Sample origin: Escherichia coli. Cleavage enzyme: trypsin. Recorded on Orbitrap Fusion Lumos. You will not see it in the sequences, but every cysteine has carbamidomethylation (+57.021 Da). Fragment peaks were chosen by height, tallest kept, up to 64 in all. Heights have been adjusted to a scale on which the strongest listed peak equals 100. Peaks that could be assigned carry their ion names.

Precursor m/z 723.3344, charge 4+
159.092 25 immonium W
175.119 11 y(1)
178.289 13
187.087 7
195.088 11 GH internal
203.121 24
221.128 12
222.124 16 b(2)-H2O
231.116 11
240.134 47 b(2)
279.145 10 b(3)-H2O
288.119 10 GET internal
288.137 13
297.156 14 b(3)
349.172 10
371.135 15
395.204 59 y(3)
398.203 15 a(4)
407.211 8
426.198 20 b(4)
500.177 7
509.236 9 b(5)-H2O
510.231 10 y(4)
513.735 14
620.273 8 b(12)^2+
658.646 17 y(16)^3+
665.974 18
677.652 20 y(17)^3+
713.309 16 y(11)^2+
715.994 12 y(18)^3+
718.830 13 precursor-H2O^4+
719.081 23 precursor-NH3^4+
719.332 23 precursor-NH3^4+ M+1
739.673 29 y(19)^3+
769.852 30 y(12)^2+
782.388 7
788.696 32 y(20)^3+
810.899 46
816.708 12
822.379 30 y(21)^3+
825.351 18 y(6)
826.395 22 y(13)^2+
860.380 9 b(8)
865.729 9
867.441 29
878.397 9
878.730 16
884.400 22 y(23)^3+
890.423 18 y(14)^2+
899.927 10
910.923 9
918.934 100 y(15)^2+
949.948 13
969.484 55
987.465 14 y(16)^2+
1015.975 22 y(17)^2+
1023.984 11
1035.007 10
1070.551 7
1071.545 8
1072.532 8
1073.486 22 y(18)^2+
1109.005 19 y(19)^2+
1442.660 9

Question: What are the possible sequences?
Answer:
#1 (-17.03)-QKGETFADGHGQLLNTNRDWEDGYR (99%)

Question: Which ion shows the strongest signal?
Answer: The peak at m/z 918.934 comes from y(15)^2+, that is, the last 15 residues (GQLLNTNRDWEDGYR), charge 2+.

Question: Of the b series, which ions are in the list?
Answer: b2, b3, b4, b8 and b12.